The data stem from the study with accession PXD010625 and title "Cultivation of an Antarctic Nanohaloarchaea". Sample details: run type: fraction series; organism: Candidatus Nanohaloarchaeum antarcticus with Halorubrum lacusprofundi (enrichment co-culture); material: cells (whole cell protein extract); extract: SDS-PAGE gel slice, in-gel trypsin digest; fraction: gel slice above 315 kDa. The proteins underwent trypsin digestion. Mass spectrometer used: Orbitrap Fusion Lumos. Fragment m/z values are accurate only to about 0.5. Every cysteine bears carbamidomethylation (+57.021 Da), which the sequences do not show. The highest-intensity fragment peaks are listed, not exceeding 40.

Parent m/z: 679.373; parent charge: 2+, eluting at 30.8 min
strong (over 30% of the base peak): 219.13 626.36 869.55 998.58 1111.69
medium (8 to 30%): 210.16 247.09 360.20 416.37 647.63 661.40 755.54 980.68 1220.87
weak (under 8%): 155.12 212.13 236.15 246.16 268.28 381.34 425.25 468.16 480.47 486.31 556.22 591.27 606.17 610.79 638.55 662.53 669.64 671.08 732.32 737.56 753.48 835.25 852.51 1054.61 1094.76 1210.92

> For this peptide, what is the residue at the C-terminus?
Lysine, i.e. K.

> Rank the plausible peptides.
M(ox)VIENEPIGIVK [high]

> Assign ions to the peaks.
a_2 (219.13) | y_2 (246.16) | b_2 (247.09) | b_3 (360.20) | y_4 (416.37) | y_6 (626.36) | b_6 (732.32) | y_7-H2O (737.56) | y_7 (755.54) | y_8-NH3 (852.51) | y_8 (869.55) | y_9-H2O (980.68) | y_9 (998.58) | y_10 (1111.69)

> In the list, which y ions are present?
y2, y4, y6, y7, y8, y9 and y10.

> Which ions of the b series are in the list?
b2, b3 and b6.

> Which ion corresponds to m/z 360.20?
m/z 360.20 = b_3; the first 3 residues (MVI), charge 1+.